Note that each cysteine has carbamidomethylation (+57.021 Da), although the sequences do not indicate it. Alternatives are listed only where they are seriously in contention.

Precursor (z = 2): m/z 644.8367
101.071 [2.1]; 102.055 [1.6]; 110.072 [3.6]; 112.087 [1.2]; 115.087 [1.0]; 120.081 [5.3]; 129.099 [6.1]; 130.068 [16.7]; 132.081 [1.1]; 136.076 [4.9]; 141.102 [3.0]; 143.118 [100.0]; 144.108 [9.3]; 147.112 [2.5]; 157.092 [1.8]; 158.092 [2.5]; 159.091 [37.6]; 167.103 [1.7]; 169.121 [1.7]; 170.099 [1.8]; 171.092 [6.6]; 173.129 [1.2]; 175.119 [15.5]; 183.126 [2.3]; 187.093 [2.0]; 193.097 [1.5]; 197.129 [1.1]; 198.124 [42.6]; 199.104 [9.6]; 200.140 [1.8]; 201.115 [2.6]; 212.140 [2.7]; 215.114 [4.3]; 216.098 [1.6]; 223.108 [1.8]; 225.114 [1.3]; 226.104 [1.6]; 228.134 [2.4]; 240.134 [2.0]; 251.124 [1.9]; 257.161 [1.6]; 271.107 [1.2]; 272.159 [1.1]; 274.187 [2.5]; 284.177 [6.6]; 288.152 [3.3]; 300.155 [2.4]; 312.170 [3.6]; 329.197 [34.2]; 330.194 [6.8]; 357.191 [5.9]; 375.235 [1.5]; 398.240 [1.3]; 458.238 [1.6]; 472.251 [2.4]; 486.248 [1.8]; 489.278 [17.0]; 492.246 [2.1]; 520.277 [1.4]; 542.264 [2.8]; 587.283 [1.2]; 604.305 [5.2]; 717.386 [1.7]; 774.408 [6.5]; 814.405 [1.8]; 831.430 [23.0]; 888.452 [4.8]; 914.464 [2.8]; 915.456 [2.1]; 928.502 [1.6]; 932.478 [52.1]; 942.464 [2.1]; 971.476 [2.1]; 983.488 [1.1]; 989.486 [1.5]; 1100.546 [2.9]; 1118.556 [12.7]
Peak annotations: none made
Top candidate: unidentified
Observed mass: 1287.659 Da

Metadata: Species of origin: Homo sapiens. Sample details: strain: U2OS; material: cells; genotype: stable expression of 3xFlag-tagged C3orf33; treatment: anti-Flag affinity purification; medium: DMEM high glucose with 10% FBS; extract: anti-Flag bead eluate (3xFlag peptide competition). Digestion enzyme: trypsin. Acquisition was done on Q Exactive.